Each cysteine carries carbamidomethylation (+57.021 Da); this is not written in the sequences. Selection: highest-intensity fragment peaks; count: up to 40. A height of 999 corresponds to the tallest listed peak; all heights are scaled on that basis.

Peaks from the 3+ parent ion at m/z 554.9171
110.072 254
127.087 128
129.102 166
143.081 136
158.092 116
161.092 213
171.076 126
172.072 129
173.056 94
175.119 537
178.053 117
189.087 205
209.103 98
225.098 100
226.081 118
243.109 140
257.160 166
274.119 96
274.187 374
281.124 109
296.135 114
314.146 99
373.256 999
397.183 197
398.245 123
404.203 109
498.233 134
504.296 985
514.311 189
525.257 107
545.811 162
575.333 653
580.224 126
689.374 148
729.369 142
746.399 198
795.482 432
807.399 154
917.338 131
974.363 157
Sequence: TSAHTCSGDGNAMVVR (confident)
Modifications: only the fixed ones; Precursor mass error: +2.7 ppm; Matched intensity: 73%; From protein: Succinate dehydrogenase [ubiquinone] flavoprotein subunit, mitochondrial (A0A0F7SV99); Position in protein: 258-273; Neutral mass: 1661.729 Da; Specificity: one end was not made by the enzyme; Residues the ladder does not order: T1-S2, A3-H4, C6-D9
Identified fragments:
ion	m/z
y1	175.119
y2	274.187
y3	373.256
y4	504.296
y5	575.333
y6	689.374
y7	746.399
b2	189.087
b4	397.183
b5	498.233
b9	917.338
b10	974.363
b12++	580.224
y1-NH3	158.092
y2-NH3	257.160
y7-NH3	729.369
b2-H2O	171.076
a2	161.092
int GN	172.072
int GD	173.056
int AH	209.103
int GNA	243.109
int SAH	296.135
immonium H	110.072

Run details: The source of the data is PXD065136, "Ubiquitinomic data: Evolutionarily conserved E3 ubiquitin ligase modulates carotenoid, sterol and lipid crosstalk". Organism: Phaffia rhodozyma. Conditions of this sample: strain: CBS 6938; genotype: wild type; material: cells; time: 12 h culture; extract: K-ε-GG ubiquitin remnant peptide enrichment. The proteins had been digested by trypsin. MS2 spectra: HCD, acquired on Q Exactive HF-X.